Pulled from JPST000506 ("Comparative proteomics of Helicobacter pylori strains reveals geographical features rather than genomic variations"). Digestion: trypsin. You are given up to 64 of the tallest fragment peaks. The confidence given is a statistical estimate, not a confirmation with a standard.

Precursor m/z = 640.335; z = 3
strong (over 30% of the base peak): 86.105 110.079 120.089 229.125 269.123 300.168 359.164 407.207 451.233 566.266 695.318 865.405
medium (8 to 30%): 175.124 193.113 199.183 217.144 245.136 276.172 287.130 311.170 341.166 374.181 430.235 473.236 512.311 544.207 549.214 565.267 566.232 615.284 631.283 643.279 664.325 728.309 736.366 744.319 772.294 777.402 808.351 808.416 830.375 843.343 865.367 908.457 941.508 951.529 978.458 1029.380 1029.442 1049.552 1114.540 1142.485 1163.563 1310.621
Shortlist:
#1 IDAIVPFNALGLEDFER (confidence 0.99)
Modifications: none
Elemental formula: C88H135N21O27
Theoretical neutral mass: 1917.9836 Da
Bonds covered: 13 of 16
Taxon: Helicobacter pylori
Measured neutral mass: 1917.983 Da
Residues whose order the peaks leave open: I1-D2, I4-V5, F15-E16
What each peak is: 175.124 is y1, 451.233 is y3, 566.266 is y4, 695.318 is y5, 808.416 is y6, 865.405 is y7, 978.458 is y8, 1049.552 is y9, 1163.563 is y10, 1310.621 is y11, 229.125 is b2, 300.168 is b3, 512.311 is b5, 941.508 is b9, 287.130 is y2-NH3, 549.214 is y4-NH3